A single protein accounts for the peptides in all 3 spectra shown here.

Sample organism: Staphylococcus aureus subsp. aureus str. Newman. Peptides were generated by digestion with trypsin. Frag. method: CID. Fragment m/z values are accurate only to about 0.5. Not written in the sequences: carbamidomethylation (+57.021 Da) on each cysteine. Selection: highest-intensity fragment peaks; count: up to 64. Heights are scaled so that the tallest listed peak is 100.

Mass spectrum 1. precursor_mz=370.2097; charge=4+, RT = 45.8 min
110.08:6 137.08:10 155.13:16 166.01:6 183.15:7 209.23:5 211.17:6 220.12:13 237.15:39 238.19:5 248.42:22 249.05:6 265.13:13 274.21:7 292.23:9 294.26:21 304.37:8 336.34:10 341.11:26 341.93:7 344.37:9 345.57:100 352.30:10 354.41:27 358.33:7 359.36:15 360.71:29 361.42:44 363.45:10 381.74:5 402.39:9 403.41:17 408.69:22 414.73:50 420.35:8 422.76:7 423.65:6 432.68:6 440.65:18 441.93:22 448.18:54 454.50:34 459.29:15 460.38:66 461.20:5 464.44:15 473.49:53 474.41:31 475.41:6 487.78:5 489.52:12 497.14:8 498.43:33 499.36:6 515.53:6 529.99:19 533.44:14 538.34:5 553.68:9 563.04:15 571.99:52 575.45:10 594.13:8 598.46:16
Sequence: VHVFDHPLIQHK(+8), secure
Fragment annotation:
* 155.13 = y1+
* 292.23 = y2+
* 420.35 = y3+
* 533.44 = y4+
* 498.43 = y8++
* 571.99 = y9++
* 414.73 = y10+++
* 460.38 = y11+++
* 237.15 = b2+
* 336.34 = b3+
* 598.46 = b5+
* 473.49 = b8++
* 529.99 = b9++
* 594.13 = b10++
* 137.08 = y1-H2O+
* 274.21 = y2-H2O+
* 359.36 = b6-H2O++
* 464.44 = b8-H2O++
* 209.23 = a2+
* 110.08 = Imm-H

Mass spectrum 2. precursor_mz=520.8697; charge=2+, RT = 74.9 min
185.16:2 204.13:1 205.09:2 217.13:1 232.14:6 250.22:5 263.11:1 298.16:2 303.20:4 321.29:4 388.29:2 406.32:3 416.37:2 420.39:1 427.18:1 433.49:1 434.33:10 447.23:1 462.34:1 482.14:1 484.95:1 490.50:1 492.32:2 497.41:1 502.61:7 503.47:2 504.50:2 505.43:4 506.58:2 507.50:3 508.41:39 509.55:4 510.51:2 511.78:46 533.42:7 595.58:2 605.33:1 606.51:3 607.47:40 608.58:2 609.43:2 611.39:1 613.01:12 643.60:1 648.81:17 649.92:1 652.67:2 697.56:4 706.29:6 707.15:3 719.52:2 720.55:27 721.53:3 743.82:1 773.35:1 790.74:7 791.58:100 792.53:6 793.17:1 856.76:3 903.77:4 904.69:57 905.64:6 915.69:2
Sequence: K(+8)LAIVPILR(+10), secure
Fragment annotation:
* 508.41 = y4+
* 607.47 = y5+
* 720.55 = y6+
* 791.58 = y7+
* 904.69 = y8+
* 250.22 = b2+
* 321.29 = b3+
* 434.33 = b4+
* 533.42 = b5+
* 856.76 = b8+
* 232.14 = b2-H2O+
* 303.20 = b3-H2O+
* 416.37 = b4-H2O+
* 505.43 = a5+
* 511.78 = prec-H2O++
* 509.55 = y4+ iso1
* 608.58 = y5+ iso1
* 721.53 = y6+ iso1
* 792.53 = y7+ iso1
* 905.64 = y8+ iso1

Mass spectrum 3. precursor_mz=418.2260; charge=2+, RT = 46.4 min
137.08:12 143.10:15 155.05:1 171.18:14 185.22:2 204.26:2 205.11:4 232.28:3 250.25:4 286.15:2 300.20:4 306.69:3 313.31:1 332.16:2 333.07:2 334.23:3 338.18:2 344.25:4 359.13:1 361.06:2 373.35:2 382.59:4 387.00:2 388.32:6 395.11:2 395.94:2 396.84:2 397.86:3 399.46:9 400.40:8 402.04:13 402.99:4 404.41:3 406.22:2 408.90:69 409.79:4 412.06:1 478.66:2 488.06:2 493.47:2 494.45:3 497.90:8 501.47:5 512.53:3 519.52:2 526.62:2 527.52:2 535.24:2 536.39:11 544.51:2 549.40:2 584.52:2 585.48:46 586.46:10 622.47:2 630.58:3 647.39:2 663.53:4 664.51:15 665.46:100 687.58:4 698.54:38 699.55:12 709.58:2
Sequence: AVEYFAK(+8), probable
Fragment annotation:
* 536.39 = y4+
* 665.46 = y5+
* 171.18 = b2+
* 300.20 = b3+
* 137.08 = y1-H2O+
* 143.10 = a2+
* 408.90 = prec-H2O++

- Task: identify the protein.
  Uracil phosphoribosyltransferase (upp, A6QIV6).

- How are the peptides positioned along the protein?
  VHVFDHPLIQHK (4-15), KLAIVPILR (71-79), AVEYFAK (111-117).

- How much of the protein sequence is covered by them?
  Of 209 residues, they cover 28 (13%).